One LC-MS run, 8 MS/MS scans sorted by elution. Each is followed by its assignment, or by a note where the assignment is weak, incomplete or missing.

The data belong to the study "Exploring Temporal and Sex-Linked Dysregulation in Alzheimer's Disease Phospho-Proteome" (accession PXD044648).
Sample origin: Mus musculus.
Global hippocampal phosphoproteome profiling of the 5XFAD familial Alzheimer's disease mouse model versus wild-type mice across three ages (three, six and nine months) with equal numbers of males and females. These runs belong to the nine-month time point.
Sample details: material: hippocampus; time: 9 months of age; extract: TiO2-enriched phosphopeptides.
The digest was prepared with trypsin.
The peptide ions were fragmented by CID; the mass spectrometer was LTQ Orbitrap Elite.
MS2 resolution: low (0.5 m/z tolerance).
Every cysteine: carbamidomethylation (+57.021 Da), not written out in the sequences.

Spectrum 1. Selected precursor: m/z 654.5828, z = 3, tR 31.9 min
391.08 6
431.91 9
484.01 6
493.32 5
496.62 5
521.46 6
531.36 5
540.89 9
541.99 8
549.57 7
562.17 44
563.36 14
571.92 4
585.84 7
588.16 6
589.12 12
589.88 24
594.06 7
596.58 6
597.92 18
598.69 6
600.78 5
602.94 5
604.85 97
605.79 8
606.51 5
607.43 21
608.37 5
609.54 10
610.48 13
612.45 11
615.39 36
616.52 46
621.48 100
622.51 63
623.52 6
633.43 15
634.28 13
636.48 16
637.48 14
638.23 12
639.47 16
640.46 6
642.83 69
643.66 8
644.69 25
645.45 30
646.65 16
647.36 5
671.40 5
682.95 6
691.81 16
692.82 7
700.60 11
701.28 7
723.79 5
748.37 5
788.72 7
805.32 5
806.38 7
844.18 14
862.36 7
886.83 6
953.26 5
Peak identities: 391.08 y3 +DTR; 562.17 y5 +GN; 633.43 y6 +A; 748.37 y7 +D; 805.32 y8 +G; 862.36 y9 +G; 431.91 y9²⁺; 700.60 b13²⁺; 616.52 b12-H3PO4²⁺; 691.81 b13-H2O²⁺; 563.36 y5 iso1
Candidates:
#1 EEENKS[+79.9663]SSEGGDAGNDTR, 45%
#2 EEENKSS[+79.9663]SEGGDAGNDTR, 30%
#3 EEENKSSS[+79.9663]EGGDAGNDTR, 15%
Localization is not certain.
Organism: Mus musculus

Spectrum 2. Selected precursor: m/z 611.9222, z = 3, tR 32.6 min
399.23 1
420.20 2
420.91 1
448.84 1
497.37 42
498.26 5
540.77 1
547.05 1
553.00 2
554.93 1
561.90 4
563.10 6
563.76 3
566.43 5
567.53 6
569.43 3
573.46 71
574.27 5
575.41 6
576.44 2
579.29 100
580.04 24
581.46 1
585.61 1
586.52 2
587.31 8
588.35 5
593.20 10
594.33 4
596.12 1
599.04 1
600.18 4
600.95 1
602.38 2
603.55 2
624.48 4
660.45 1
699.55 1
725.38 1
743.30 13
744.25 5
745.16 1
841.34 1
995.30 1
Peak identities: 497.37 y9²⁺; 624.48 y11²⁺ +S[+79.9663]S; 593.20 y15³⁺; 587.31 b5; 575.41 y11-H3PO4²⁺; 743.30 b7-H3PO4; 561.90 b11-H3PO4²⁺; 579.29 precursor-H3PO4³⁺; 744.25 b7-H3PO4 iso1
Candidates:
#1 GREEDS[+79.9663]SPGPQSQSHR, 70%
#2 GREEDSS[+79.9663]PGPQSQSHR, 30%
Localization is not certain.

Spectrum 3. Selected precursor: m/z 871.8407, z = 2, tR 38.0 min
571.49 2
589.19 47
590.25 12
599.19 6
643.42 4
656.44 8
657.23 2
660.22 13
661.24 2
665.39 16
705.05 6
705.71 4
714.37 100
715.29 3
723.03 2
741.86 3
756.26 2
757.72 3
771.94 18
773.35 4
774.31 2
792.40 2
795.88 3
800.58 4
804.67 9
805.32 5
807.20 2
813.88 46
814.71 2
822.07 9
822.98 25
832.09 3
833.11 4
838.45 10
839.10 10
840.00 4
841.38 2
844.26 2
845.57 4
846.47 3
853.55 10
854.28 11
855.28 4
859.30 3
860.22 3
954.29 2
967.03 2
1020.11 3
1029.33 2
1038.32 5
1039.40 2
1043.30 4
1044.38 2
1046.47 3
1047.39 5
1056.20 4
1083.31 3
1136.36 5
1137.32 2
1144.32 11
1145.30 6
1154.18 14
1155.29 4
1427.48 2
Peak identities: 589.19 y5; 660.22 y6 +A; 1043.30 y9 +S[+79.9663]SE; 1144.32 y10 +T; 1427.48 y13 +PGE; 714.37 y13²⁺; 771.94 y14²⁺ +D; 807.20 y15²⁺ +A; 599.19 b6; 954.29 b9 +TS[+79.9663]S; 1083.31 b10 +E; 1154.18 b11 +A; 859.30 y8-NH3; 1046.47 y10-H3PO4; 665.39 y13-H3PO4²⁺; 1056.20 b11-H3PO4; 1136.36 b11-H2O; 839.10 a8; 822.98 precursor-H3PO4²⁺; 590.25 y5 iso1; 661.24 y6 iso1; 1044.38 y9 iso1; 1137.32 b11-H2O iso1; 1145.30 y10 iso1; 1155.29 b11 iso1
Candidates:
#1 EADPGETS[+79.9663]SEAPSETR, 60%
#2 EADPGETSS[+79.9663]EAPSETR, 30%
#3 EADPGET[+79.9663]SSEAPSETR, 5%
Localization is not certain.

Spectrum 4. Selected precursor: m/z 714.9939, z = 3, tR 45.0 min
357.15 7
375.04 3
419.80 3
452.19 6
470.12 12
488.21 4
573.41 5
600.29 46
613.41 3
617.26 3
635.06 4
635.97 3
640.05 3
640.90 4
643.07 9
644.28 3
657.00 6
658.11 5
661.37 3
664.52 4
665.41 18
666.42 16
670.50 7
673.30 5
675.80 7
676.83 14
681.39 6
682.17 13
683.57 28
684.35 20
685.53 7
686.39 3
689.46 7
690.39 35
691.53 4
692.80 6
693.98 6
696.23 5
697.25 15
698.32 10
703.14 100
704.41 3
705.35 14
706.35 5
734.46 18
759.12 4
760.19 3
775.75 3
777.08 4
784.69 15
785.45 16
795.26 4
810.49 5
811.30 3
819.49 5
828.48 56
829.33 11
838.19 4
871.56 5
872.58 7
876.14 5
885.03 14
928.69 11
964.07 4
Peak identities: 734.46 y13²⁺; 784.69 y14²⁺ +T; 828.48 y15²⁺ +S; 885.03 y16²⁺ +L; 928.69 y17²⁺ +S; 964.07 y18²⁺ +A; 643.07 y18³⁺; 676.83 y19³⁺ +T; 375.04 b4; 488.21 b5 +L; 357.15 b4-H2O; 470.12 b5-H2O
Candidates:
#1 DTASLSTTPSES[+79.9663]PRAQATSR, 40%
#2 DTASLSTTPS[+79.9663]ESPRAQATSR, 20%
#3 DTASLSTTPSESPRAQATS[+79.9663]R, 20%
#4 DTASLSTTPSESPRAQAT[+79.9663]SR, 10%
Localization is not certain.
Organism: Mus musculus

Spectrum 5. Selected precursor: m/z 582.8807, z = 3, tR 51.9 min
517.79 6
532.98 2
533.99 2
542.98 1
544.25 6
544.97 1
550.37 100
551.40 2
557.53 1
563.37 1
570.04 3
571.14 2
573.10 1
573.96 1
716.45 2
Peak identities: 716.45 b12-H3PO4²⁺; 550.37 precursor-H3PO4³⁺
Candidates:
#1 FSHS[+79.9663]YLS[+79.9663]DSDTEAK, 10%
#2 FSHS[+79.9663]YLSDS[+79.9663]DTEAK, 10%
#3 FS[+79.9663]HSYLS[+79.9663]DSDTEAK, 5%
#4 FSHSYLS[+79.9663]DS[+79.9663]DTEAK, 5%
Localization is not certain.

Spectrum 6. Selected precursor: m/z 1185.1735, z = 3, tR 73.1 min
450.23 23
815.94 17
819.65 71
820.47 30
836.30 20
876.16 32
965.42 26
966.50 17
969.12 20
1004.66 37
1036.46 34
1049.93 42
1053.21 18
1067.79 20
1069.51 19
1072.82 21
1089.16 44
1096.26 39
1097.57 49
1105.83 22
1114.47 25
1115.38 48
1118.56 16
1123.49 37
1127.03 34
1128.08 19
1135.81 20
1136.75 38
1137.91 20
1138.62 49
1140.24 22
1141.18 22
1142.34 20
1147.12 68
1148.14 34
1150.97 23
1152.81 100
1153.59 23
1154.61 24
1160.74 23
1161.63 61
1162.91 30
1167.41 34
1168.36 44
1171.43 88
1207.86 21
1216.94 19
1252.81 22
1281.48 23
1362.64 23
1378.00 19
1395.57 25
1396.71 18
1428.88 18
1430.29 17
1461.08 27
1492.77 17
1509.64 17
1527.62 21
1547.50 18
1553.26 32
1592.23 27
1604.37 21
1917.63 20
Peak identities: 450.23 y4; 836.30 y8; 965.42 y9 +E; 1036.46 y10 +A; 1123.49 y11 +S; 1281.48 y13 +GT; 1395.57 y14 +N; 1509.64 y15 +N; 819.65 y16²⁺ +Q; 876.16 y17²⁺ +I; 969.12 y19²⁺ +DA; 1004.66 y20²⁺ +A; 1097.57 y22²⁺ +GE; 1171.43 y23²⁺ +F; 1527.62 y29²⁺; 1114.47 b10; 1136.75 b21²⁺; 1492.77 y15-NH3; 1604.37 y31-H2O²⁺; 1115.38 b11-H3PO4; 1167.41 b23-H3PO4²⁺; 1152.81 precursor-H3PO4³⁺; 966.50 y9 iso1; 1396.71 y14 iso1
Candidates:
#1 LSQTAS[+79.9663]EDSDVFGEADAIQNNGTSAEDTAVTDSK, 30%
#2 LS[+79.9663]QTASEDSDVFGEADAIQNNGTSAEDTAVTDSK, 30%
#3 LSQT[+79.9663]ASEDSDVFGEADAIQNNGTSAEDTAVTDSK, 15%
#4 LSQTASEDS[+79.9663]DVFGEADAIQNNGTSAEDTAVTDSK, 15%
Localization is not certain.
Organism: Mus musculus

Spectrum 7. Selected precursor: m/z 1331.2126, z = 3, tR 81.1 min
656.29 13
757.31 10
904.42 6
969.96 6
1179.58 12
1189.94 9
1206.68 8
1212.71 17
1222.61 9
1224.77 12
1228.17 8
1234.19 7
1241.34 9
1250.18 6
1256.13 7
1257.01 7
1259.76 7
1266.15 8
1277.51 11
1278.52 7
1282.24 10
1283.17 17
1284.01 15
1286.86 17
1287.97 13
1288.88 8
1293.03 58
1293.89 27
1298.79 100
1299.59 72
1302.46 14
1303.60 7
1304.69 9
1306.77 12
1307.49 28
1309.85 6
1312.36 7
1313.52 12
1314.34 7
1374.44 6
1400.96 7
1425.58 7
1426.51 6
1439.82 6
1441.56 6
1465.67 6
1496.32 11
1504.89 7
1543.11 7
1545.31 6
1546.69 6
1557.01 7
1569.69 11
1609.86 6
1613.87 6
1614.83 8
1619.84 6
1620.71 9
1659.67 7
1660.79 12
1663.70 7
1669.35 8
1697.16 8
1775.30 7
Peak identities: 656.29 y6; 757.31 y7 +T; 904.42 y8 +M[+15.9949]; 1425.58 b12; 1179.58 b20²⁺; 1465.67 b13-NH3; 1619.84 b29-H3PO4²⁺; 1659.67 b29-H2O²⁺; 1298.79 precursor-H3PO4³⁺; 1426.51 b12 iso1
Candidates:
#1 IDEPNTPYHNMIGDDEDAYS[+79.9663]DSEGNEVM[+15.9949]TPDILAK, 40%
#2 IDEPNT[+79.9663]PYHNMIGDDEDAYSDSEGNEVM[+15.9949]TPDILAK, 20%
#3 IDEPNTPYHNMIGDDEDAYSDS[+79.9663]EGNEVM[+15.9949]TPDILAK, 20%
#4 IDEPNTPYHNMIGDDEDAY[+79.9663]SDSEGNEVM[+15.9949]TPDILAK, 5%
Localization is not certain.

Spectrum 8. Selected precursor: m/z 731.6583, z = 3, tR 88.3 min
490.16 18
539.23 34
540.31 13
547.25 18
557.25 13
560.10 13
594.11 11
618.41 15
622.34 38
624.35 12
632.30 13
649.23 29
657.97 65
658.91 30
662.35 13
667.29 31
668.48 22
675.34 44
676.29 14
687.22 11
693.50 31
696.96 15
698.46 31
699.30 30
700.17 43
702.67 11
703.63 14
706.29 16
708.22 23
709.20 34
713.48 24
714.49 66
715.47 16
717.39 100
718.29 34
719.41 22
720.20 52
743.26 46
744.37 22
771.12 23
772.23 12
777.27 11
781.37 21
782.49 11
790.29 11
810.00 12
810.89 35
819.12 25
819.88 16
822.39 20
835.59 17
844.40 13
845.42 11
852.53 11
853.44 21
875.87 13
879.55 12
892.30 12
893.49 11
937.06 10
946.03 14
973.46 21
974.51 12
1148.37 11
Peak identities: 622.34 y12²⁺; 657.97 y13²⁺ +A; 714.49 y14²⁺ +L; 771.12 y15²⁺ +L; 835.59 y16²⁺ +E; 879.55 b8; 781.37 b8-H3PO4; 852.53 b9-H3PO4; 782.49 b8-H3PO4 iso1
Candidates:
#1 SGS[+79.9663]IVELLAGGGSSCS[+79.9663]PVLSR, 30%
#2 S[+79.9663]GSIVELLAGGGSSCS[+79.9663]PVLSR, 25%
#3 S[+79.9663]GSIVELLAGGGSSCSPVLS[+79.9663]R, 10%
#4 SGS[+79.9663]IVELLAGGGSSCSPVLS[+79.9663]R, 10%
Localization is not certain.